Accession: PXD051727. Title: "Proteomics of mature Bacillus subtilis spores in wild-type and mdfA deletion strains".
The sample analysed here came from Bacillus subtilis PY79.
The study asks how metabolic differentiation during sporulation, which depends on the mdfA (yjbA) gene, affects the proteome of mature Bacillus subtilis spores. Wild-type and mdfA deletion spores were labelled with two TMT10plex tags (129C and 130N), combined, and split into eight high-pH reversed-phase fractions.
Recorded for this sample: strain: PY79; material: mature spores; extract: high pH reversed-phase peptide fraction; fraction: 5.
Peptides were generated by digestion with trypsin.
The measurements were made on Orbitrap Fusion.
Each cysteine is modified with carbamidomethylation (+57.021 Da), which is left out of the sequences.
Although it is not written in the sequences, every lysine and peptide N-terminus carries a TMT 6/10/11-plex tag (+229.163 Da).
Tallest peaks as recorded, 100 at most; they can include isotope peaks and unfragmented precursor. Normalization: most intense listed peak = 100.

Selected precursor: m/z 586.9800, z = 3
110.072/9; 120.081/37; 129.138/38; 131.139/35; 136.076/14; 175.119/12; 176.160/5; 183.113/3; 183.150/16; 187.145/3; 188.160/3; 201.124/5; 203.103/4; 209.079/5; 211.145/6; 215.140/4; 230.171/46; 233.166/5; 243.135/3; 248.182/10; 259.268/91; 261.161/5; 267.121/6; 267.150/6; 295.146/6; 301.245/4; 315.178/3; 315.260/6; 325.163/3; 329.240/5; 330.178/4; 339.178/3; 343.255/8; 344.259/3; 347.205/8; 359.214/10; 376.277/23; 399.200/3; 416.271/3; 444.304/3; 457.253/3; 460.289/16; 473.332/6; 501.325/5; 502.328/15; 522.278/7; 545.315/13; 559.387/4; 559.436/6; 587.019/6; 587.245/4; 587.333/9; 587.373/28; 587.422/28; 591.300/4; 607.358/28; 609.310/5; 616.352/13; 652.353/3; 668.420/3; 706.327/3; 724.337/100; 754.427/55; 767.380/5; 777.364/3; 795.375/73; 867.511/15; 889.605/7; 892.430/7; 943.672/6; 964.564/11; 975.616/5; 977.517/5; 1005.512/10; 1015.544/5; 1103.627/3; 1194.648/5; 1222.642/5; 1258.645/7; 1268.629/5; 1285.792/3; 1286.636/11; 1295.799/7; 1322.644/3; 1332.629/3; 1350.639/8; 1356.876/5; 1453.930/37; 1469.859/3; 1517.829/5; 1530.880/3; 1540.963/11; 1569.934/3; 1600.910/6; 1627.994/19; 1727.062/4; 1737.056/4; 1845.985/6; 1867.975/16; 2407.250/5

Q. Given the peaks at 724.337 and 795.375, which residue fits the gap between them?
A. Difference 71.038, in line with alanine (A) (residue mass 71.037).

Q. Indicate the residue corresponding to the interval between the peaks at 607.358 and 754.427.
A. Peak-to-peak difference 147.069; matches phenylalanine (F), residue mass 147.068.

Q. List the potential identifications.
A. EYSDAPIFFLTAR
ID confidence: almost certain

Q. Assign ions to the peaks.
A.
y1	175.119
y3	347.205
y4	460.289
y5	607.358
y6	754.427
y7	867.511
y8	964.564
b1	359.214
b2	522.278
b3	609.310
b4	724.337
b5	795.375
b6	892.430
b7	1005.512
y3-NH3	330.178
b3-H2O	591.300
b4-H2O	706.327
b5-H2O	777.364
a5	767.380
a7	977.517
internal-PI-CO	183.150
internal-LT-CO	187.145
internal-PI	211.145
internal-LT	215.140
internal-IF-CO	233.166
internal-IF	261.161
internal-FF-CO	267.150
internal-FF	295.146
imm(F)	120.081
imm(Y)	136.076
tag ion	230.171
reporter ion	129.138
reporter ion	131.139

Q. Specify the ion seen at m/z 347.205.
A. m/z 347.205 is identified as y3, representing the last 3 residues (TAR), charge 1+.

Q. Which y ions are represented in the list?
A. y1, y3, y4, y5, y6, y7 and y8.

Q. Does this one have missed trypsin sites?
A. None present.

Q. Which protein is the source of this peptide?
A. Transcriptional regulatory protein YvrH (yvrH, P94504), residues 72 to 84.